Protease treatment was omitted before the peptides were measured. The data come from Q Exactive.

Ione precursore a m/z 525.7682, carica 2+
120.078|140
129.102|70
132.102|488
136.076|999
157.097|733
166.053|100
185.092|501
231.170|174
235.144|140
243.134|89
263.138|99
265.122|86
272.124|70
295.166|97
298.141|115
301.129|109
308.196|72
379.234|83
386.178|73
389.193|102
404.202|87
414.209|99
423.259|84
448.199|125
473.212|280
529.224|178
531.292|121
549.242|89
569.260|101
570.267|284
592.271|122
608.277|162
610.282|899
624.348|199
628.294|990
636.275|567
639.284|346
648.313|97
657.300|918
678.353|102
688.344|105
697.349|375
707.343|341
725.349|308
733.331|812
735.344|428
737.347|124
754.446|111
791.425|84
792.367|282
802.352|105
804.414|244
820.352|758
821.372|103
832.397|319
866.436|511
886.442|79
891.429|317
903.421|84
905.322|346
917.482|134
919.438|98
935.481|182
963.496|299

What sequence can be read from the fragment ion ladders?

The 2+ precursor ion, m/z 525.7682, has neutral mass 1049.522 Da.

y series, C-terminal residue first, counted from water plus a proton (19.018):
y1 132.102: +113.084 = L/I
y2 231.170: +99.068 = V
y4 531.292: +300.122 = a mass that would fit H + Y, or N + W
y 866.436: +335.144 = a stretch of undetermined residues
y 963.496: +97.060 = P
Taking the last y ion from MH+ leaves 87.03 = S

b series read N-terminus first; origin at a proton (1.007):
b2 185.092: +184.085 = a mass that would fit P + S
b3 272.124: +87.032 = S
b 657.300: +385.176 = a stretch of undetermined residues
b 919.438: +262.138 = a mass that would fit V + Y
Last b ion to whole peptide (MH+, less water): 113.08 = L/I

Joining the ladders at b 272.124 and y 531.292: 248.12 = a mass that would fit F + T
Joining the ladders at b 657.300 and y 531.292: 137.06 = H
Joining the ladders at b 657.300 and y 231.170: 163.07 = Y

So far the sequence reads SPS{248.12}HYVL, with masses in place of the unread parts. L is written for L/I.

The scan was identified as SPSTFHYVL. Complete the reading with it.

248.12: TF, 248.116 by calculation
Total: 1049.518 Da calculated, 1049.522 Da from the precursor.

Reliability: very strong
Fragment ions: immonium Y = 136.076, b6 = 657.300, PSTFHY internal = 733.331, a2 = 157.097, y7 = 866.436, b2 = 185.092, y1 = 132.102, b6-H2O = 639.284, y8 = 963.496, PSTFH internal = 570.267, STFH internal = 473.212, y2 = 231.170, immonium F = 120.078, FHY internal = 448.199, y4 = 531.292, b7-H2O = 802.352, b8 = 919.438, TFHY internal = 549.242, b3 = 272.124